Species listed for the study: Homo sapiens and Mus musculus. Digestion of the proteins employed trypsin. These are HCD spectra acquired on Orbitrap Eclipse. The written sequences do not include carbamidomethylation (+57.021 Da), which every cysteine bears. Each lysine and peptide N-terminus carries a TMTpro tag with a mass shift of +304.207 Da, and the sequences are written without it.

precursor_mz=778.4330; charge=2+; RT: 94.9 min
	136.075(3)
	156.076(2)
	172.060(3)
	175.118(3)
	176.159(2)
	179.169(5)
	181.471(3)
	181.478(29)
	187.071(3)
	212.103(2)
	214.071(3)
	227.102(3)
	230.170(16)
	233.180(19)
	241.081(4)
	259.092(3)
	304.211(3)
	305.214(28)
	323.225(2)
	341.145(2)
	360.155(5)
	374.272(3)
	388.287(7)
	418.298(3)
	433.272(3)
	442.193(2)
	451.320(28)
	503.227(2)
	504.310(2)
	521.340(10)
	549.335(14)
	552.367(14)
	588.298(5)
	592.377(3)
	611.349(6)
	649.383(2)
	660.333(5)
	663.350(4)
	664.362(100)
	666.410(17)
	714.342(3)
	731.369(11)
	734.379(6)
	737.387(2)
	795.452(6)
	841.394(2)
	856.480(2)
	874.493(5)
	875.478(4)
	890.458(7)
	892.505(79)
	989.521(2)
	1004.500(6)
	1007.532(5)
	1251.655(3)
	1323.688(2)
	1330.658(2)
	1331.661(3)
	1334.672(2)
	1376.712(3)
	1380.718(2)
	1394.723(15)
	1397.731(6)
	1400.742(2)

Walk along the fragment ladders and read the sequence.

For precursor m/z 778.4330 and charge 2+: neutral mass 1554.851 Da.

y series | from C-terminus | start H2O + H+ (19.018):
y1 451.320: +432.302 = K(+304.21)
y2 552.367: +101.047 = T
y3 666.410: +114.043 = N
y4 795.452: +129.042 = E
y5 892.505: +97.053 = P
y6 1007.532: +115.027 = D
Remainder from the last y ion to MH+: 548.33 = a gap that may be F + P, or L/I + M, after taking off the terminal +304.21 (this step gives no order)

Series: b; read from: N-terminus; start: a proton (1.007):
b2 549.335: +548.328 = a gap that may be F + P, or L/I + M, after taking off the terminal +304.21 (this step gives no order)
b3 664.362: +115.027 = D
b5 890.458: +226.096 = a gap that may be E + P (this step gives no order)
b6 1004.500: +114.042 = N
Step from the last b ion to MH+ less water: 533.35 = a gap that may be K(+304.21) + T (this step gives no order)

These singly charged ions give only part of the sequence: [548.328]DPENTK.

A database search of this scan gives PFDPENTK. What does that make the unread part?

(+304.21)-PF weighs 548.328, for the gap of 548.328.
The peptide's calculated mass is 1554.854 Da.

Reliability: high
Matched peaks: 451.320 -> y1, 552.367 -> y2, 666.410 -> y3, 795.452 -> y4, 892.505 -> y5, 1007.532 -> y6, 549.335 -> b2, 664.362 -> b3, 890.458 -> b5, 1004.500 -> b6, 649.383 -> y3-NH3, 874.493 -> y5-H2O, 875.478 -> y5-NH3, 989.521 -> y6-H2O, 374.272 -> a1, 521.340 -> a2, 227.102 -> int(PE), 341.145 -> int(PEN), 360.155 -> int(FDP), 442.193 -> int(PENT), 305.214 -> tag ion